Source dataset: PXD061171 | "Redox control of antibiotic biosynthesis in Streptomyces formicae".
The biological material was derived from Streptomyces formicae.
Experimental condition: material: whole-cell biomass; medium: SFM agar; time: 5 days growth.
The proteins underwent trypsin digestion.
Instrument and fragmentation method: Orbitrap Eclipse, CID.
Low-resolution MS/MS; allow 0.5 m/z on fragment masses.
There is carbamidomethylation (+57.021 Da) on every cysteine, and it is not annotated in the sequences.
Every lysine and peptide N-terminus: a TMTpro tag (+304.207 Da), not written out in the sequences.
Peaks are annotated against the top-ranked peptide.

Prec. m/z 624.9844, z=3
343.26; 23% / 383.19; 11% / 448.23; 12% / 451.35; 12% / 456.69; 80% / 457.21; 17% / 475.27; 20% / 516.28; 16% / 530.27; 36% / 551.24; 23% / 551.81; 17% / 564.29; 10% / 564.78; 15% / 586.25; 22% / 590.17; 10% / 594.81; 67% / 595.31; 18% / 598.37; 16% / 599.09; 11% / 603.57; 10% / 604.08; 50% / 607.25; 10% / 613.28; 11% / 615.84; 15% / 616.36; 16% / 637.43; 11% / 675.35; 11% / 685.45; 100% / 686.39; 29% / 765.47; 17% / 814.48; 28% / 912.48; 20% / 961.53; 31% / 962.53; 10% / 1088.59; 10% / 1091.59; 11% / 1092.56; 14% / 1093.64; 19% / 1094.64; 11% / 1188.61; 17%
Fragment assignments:
| m/z | ion |
|---|---|
| 475.27 | y3 +WNR |
| 685.45 | y5 +PI |
| 343.26 | y5^2 |
| 814.48 | y6 +E |
| 961.53 | y7 +F |
| 637.43 | b3 +FAN |
| 765.47 | b4 +Q |
| 912.48 | b5 +M[Oxidation] |
| 456.69 | b5^2 |
| 530.27 | b6^2 +F |
| 1188.61 | b7 +E |
| 594.81 | b7^2 |
| 686.39 | y5 isotope |
| 962.53 | y7 isotope |
Hits: {"FANQM[Oxidation]FEPIWNR": "99%"}
PTMs: oxidation on M5
Explained intensity: 55%
Backbone bonds with an ion: 6 of 11
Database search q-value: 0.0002
Species: Streptomyces formicae